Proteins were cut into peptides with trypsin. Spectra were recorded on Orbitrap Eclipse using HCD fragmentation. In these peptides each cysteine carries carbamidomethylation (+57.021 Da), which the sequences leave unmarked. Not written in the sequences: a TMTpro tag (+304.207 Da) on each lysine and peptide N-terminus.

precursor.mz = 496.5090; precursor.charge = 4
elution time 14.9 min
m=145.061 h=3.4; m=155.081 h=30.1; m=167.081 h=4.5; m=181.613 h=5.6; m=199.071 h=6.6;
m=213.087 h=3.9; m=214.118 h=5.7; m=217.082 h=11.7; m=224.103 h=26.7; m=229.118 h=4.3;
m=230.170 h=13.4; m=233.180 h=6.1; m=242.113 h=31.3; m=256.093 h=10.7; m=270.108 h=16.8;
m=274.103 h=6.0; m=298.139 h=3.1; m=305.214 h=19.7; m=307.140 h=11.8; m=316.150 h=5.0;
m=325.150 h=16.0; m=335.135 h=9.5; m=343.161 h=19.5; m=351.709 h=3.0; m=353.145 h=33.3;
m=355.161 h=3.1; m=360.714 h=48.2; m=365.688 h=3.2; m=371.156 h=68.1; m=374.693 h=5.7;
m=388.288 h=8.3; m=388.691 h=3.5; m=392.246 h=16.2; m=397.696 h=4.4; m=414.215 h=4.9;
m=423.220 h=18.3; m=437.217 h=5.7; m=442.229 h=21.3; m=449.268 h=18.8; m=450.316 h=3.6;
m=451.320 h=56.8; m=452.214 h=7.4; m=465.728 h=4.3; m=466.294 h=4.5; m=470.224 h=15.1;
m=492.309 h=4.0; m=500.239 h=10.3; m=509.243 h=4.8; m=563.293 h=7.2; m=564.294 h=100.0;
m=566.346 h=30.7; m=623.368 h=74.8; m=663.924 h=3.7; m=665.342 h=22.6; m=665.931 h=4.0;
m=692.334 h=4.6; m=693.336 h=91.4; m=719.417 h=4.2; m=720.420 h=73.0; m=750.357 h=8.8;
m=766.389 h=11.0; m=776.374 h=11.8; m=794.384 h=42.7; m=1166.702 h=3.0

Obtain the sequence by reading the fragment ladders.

Neutral precursor mass: 1982.007 Da, from m/z 496.5090 at charge 4+.

The y-ion series, read from the C-terminus, with a start of 19.018 (water plus a proton):
y1 451.320: +432.302 = K(+304.21)
y2 566.346: +115.026 = D
y3 623.368: +57.022 = G
y4 720.420: +97.052 = P
How far from the last y ion to MH+? 1262.59 = residues left unassigned

The b ions, taken from the N-terminus, build up from a proton (1.007):
b1 392.246: +391.239 = S with the terminal +304.21
b2 449.268: +57.022 = G
b3 564.294: +115.026 = D
b4 693.336: +129.042 = E
b5 794.384: +101.048 = T

From b 794.384, y 720.420 and the neutral mass: 469.22 = residues left unassigned

From these steps alone: SGDET[gap 469.22]PGDK.

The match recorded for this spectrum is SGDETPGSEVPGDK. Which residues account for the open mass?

469.22 = PGSEV (calculated 469.217)
Its calculated mass is 1982.009 Da, and the precursor gives 1982.007.

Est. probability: 99%
Assigned peaks:
564.294: b3
693.336: b4
623.368: y3
720.420: y4
371.156: int(PGSE)
451.320: y1
360.714: y4++
794.384: b5
242.113: int(PGS)
566.346: y2
155.081: int(PG)
224.103: int(PGS-H2O)
665.342: a4
305.214: cleaved tag
343.161: int(TPGS)
449.268: b2
270.108: int(PGD)
392.246: b1
470.224: int(PGSEV)
776.374: b5-H2O
217.082: int(SE)
766.389: a5
256.093: int(GSE-H2O)
199.071: int(SE-H2O)
274.103: int(GSE)
316.150: int(SEV)
229.118: int(EV)
145.061: int(GS)
298.139: int(SEV-H2O)
351.709: y4-H2O++